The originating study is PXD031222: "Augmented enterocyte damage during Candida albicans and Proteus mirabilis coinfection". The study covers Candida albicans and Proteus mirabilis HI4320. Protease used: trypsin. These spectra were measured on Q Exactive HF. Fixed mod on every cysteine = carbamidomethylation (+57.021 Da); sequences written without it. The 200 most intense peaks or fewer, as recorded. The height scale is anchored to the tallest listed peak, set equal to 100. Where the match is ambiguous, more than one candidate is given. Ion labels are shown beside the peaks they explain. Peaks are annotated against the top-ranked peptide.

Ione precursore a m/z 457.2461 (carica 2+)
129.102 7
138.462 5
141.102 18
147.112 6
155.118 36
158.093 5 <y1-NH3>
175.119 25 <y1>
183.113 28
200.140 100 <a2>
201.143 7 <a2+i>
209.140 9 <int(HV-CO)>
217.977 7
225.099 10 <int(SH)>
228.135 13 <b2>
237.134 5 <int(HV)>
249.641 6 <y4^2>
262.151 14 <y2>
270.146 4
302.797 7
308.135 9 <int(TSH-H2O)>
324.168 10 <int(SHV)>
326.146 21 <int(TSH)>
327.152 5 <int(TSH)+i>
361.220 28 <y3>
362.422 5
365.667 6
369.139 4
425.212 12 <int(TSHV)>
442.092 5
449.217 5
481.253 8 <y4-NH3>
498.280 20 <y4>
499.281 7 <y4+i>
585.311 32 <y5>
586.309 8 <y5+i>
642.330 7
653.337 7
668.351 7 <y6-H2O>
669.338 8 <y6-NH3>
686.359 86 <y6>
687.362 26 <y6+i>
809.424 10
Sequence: NITSHVSR (very strong)
PTMs: none | Calculated monoisotopic mass: 912.4777 Da | Precursor mass error: -0.1 ppm | Explained intensity: 74% | Bond coverage: 6 of 7 | Protein's organism: Proteus mirabilis | Observed mass: 912.478 Da | Order not fixed by the main ion series: N1-I2